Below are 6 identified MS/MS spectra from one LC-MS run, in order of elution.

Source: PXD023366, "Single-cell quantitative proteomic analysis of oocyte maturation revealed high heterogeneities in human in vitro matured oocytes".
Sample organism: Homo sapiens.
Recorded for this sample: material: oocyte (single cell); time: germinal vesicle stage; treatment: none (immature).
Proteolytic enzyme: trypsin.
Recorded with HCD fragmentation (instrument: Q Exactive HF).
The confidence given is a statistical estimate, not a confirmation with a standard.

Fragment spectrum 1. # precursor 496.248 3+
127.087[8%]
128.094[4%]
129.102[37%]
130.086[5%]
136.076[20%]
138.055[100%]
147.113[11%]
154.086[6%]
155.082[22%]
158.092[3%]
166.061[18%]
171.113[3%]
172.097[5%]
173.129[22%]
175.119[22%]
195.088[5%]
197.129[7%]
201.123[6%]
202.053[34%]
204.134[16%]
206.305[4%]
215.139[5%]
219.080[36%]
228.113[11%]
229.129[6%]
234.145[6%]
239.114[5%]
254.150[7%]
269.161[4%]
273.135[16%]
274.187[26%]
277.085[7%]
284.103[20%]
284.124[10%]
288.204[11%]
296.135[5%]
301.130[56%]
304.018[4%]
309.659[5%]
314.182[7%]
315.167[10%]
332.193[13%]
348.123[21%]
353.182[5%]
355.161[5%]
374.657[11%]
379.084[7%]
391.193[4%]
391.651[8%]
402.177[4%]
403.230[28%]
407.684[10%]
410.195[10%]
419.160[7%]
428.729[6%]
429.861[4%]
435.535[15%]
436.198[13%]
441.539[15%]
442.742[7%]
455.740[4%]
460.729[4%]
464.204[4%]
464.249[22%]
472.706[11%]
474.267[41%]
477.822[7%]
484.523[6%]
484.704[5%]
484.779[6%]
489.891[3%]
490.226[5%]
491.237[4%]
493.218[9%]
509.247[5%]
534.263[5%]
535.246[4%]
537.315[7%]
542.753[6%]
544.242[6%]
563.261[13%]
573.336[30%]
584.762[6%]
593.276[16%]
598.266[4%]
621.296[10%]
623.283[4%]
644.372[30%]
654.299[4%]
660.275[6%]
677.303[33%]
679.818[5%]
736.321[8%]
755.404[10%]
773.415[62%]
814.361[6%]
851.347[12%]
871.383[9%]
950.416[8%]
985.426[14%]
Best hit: KLSAHVDDSGSQSR
How sure: 90%
Molecular formula: C59H99N21O24
Monoisotopic mass: 1485.7172 Da
Ions assigned: 175.12 [y1] | 851.35 [y8] | 621.30 [y6] | 736.32 [y7] | 950.42 [y9] | 537.32 [b5] | 544.24 [y10²⁺] | 679.82 [y13²⁺] | 534.26 [y5] | 269.16 [b5²⁺] | 158.09 [y1-NH3]

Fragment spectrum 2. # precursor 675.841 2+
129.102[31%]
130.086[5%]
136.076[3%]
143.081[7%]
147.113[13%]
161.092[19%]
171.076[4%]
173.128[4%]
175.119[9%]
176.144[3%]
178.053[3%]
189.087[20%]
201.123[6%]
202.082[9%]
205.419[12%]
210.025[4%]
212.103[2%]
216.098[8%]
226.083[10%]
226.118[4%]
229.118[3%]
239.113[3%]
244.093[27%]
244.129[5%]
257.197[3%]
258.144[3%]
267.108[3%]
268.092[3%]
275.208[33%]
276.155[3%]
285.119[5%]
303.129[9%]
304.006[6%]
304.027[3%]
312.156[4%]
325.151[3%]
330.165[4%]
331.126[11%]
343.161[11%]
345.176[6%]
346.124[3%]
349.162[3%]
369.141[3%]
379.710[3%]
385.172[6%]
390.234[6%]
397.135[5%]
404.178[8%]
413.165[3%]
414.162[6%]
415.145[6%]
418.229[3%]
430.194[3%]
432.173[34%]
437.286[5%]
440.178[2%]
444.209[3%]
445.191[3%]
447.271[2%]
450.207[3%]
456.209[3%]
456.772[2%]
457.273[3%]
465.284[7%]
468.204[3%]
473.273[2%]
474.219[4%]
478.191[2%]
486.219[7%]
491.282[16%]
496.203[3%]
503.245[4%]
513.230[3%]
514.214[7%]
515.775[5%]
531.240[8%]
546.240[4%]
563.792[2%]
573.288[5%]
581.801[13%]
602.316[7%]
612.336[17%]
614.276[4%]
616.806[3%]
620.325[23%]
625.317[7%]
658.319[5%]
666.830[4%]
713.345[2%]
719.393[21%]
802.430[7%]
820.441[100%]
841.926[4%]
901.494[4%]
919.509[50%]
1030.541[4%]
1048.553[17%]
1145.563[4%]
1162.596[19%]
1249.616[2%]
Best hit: TSNEVTVETDKK
How sure: 99%
Molecular formula: C55H95N15O24
Monoisotopic mass: 1349.6674 Da
Ions assigned: 820.44 [y7] | 919.51 [y8] | 432.17 [b4] | 275.21 [y2] | 129.10 [y1-H2O] | 244.09 [internal NE] | 620.33 [y5] | 719.39 [y6] | 189.09 [b2] | 1162.60 [y10] | 161.09 [a2] | 1048.55 [y9] | 491.28 [y4] | 581.80 [y10²⁺] | 147.11 [y1] | 331.13 [internal SNE] | 343.16 [internal NEV] | 226.08 [internal NE-H2O] | 303.13 [b3] | 202.08 [internal SN] | 531.24 [b5] | 216.10 [internal NE-CO] | 404.18 [a4] | 625.32 [y11²⁺] | 602.32 [y5-H2O] | 802.43 [y7-H2O] | 514.21 [b5-NH3] | 415.15 [b4-NH3] | 414.16 [b4-H2O] | 345.18 [internal TDK] | 390.23 [y3] | 201.12 [internal VT] | 573.29 [y10-NH3²⁺] | 130.09 [y1-NH3] | 244.13 [internal DK] | 285.12 [b3-H2O] | 515.78 [y9-H2O²⁺] | 503.25 [a5] | 330.17 [internal EVT] | 901.49 [y8-H2O] | 171.08 [b2-H2O] | 666.83 [parent-H2O²⁺] | 1145.56 [y10-NH3] | 614.28 [b6-H2O] | 312.16 [internal EVT-H2O] | 1030.54 [y9-H2O] | 173.13 [internal VT-CO] | 474.22 [internal ETDK] | 616.81 [y11-NH3²⁺] | 444.21 [internal NEVT] | 513.23 [b5-H2O] | 257.20 [y2-H2O] | 325.15 [internal NEV-H2O] | 430.19 [internal SNEV] | 346.12 [internal ETD] | 229.12 [internal EV] | 445.19 [internal VETD] | 473.27 [y4-H2O] | 713.35 [b7-H2O] | 1249.62 [y11]

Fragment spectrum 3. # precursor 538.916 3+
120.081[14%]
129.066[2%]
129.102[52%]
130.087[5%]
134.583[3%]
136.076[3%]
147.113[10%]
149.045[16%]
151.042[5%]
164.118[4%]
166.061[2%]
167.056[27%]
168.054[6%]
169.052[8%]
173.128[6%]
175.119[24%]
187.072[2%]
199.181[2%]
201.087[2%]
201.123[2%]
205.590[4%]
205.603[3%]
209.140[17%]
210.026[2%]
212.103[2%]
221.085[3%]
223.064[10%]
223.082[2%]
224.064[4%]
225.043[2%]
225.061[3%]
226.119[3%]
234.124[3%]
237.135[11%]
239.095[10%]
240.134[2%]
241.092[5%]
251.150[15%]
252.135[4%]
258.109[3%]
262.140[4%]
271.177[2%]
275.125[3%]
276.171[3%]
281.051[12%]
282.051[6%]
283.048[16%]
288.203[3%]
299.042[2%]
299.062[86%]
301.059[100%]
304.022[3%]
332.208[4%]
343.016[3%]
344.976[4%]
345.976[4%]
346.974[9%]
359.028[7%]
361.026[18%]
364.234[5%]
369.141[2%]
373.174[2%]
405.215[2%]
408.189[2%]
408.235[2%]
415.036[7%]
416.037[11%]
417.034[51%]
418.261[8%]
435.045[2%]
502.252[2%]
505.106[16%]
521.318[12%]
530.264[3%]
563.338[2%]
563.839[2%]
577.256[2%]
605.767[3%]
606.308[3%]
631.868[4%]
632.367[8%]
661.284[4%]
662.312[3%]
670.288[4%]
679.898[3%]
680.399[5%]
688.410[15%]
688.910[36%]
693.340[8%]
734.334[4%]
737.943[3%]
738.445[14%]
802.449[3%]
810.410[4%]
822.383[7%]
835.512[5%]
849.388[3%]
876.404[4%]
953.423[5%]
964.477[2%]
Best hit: FKEGAEMESSKEDK
How sure: 90%
Molecular formula: C67H107N17O27S
Monoisotopic mass: 1613.7243 Da
Ions assigned: 129.10 [y1-H2O] | 120.08 [immonium F] | 147.11 [y1] | 693.34 [y6] | 822.38 [y7] | 953.42 [y8] | 130.09 [y1-NH3] | 262.14 [y2] | 661.28 [y12-H2O²⁺] | 670.29 [y12²⁺] | 734.33 [y13²⁺] | 605.77 [y11²⁺] | 276.17 [b2] | 606.31 [y5] | 662.31 [b6] | 502.25 [y4-NH3] | 405.22 [b3] | 373.17 [y3-H2O] | 577.26 [y10²⁺]

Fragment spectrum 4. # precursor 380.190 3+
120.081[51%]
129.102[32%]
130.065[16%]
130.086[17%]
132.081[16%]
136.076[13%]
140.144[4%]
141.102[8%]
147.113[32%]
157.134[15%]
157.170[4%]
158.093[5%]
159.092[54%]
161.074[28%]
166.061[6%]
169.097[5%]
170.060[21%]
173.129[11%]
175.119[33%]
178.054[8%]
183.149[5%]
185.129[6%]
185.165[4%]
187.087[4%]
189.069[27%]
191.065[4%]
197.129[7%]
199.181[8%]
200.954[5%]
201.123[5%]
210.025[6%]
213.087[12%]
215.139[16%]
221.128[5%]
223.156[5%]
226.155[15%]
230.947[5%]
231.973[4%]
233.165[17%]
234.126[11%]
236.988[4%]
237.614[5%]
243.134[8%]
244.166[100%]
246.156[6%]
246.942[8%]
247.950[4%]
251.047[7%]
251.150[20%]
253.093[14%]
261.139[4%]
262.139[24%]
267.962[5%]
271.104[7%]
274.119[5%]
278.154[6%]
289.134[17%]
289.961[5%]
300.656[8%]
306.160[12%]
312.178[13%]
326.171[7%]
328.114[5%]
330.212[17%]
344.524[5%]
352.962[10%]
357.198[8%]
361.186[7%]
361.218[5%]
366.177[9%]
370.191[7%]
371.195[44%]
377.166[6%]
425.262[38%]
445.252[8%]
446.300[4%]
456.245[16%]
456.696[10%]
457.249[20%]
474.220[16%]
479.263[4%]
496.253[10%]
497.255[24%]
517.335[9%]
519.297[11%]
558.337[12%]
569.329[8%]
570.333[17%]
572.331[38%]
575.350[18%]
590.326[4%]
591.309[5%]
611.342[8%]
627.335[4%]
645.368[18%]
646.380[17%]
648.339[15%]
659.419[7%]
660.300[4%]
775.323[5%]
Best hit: ILHDWPDDK
How sure: 90%
Molecular formula: C52H75N13O16
Monoisotopic mass: 1137.5455 Da
Ions assigned: 159.09 [immonium W] | 129.10 [y1-H2O] | 147.11 [y1] | 262.14 [y2] | 130.09 [y1-NH3] | 474.22 [y4] | 456.70 [y7²⁺] | 199.18 [a2] | 377.17 [y3] | 237.61 [y4²⁺] | 775.32 [y6] | 479.26 [b4] | 660.30 [y5]

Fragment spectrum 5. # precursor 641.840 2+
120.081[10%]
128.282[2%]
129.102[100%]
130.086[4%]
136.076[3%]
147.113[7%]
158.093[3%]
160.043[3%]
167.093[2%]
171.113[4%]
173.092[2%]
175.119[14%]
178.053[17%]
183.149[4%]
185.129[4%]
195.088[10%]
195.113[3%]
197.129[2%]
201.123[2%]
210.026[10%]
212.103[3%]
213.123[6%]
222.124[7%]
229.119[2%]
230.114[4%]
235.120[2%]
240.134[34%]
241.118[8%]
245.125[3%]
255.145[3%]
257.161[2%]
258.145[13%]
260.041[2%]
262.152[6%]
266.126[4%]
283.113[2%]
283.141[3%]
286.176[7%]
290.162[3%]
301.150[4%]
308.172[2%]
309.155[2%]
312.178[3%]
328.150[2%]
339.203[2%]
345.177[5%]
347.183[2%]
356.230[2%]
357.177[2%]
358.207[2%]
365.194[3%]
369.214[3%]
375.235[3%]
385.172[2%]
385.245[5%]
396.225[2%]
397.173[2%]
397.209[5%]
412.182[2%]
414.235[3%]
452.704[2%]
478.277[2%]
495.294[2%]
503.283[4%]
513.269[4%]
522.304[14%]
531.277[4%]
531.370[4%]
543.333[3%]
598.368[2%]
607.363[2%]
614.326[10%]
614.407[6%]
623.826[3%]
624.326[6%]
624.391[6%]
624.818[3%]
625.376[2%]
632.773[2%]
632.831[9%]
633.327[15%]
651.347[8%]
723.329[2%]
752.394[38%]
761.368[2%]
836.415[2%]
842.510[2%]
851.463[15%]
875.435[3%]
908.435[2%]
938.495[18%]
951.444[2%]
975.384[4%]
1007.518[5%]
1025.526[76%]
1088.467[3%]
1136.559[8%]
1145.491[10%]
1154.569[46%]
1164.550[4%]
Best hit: KESSVTEFISR
How sure: 99%
Molecular formula: C55H91N15O20
Monoisotopic mass: 1281.6565 Da
Ions assigned: 1025.53 [y9] | 1154.57 [y10] | 752.39 [y6] | 240.13 [b2-H2O] | 938.50 [y8] | 851.46 [y7] | 633.33 [parent-NH3²⁺] | 175.12 [y1] | 522.30 [y4] | 258.15 [b2] | 120.08 [immonium F] | 632.83 [parent-H2O²⁺] | 651.35 [y5] | 241.12 [b2-NH3] | 1136.56 [y10-H2O] | 262.15 [y2] | 1007.52 [y9-H2O] | 345.18 [b3] | 513.27 [y9²⁺] | 503.28 [a5] | 531.28 [b5] | 245.13 [y2-NH3] | 375.24 [y3] | 158.09 [y1-NH3] | 761.37 [b7] | 358.21 [y3-NH3] | 328.15 [b3-NH3] | 201.12 [internal VT] | 908.44 [b8]

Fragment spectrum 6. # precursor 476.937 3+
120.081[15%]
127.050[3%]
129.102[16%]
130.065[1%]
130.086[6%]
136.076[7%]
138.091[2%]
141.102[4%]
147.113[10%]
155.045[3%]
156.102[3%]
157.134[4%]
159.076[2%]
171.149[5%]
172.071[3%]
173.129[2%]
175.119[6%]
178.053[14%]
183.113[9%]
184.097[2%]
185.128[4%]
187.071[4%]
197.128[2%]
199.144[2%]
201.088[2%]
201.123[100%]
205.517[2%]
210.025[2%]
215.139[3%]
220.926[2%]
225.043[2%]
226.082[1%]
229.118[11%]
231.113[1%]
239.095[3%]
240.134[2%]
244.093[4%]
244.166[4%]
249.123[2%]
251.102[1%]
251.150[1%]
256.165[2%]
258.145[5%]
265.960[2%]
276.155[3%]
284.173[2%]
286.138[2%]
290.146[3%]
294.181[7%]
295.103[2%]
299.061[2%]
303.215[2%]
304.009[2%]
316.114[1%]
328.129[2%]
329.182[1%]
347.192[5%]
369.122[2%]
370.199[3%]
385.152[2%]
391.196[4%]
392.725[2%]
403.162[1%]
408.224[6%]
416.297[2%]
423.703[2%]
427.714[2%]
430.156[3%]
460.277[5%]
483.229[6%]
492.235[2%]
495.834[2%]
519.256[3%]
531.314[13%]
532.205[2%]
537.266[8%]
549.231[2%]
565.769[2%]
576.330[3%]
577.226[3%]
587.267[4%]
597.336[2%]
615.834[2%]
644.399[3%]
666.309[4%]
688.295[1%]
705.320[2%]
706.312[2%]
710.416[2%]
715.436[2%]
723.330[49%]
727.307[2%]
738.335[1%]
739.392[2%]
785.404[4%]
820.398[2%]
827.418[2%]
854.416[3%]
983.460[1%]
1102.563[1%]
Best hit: VVKEEEAIALAEK
How sure: 90%
Molecular formula: C63H109N15O22
Monoisotopic mass: 1427.7872 Da
Ions assigned: 129.10 [y1-H2O] | 531.31 [y5] | 147.11 [y1] | 130.09 [y1-NH3] | 171.15 [a2] | 347.19 [y3] | 460.28 [y4] | 258.15 [y2-H2O] | 785.40 [b7] | 276.16 [y2] | 644.40 [y6] | 615.83 [y11²⁺] | 715.44 [y7] | 199.14 [b2] | 329.18 [y3-H2O] | 1102.56 [y10]
Probable second peptide in the scan: DLGEENFK [z=2] - 229.12 [b2] | 286.14 [b3] | 294.18 [y2] | 408.22 [y3] | 537.27 [y4] | 666.31 [y5] | 723.33 [y6]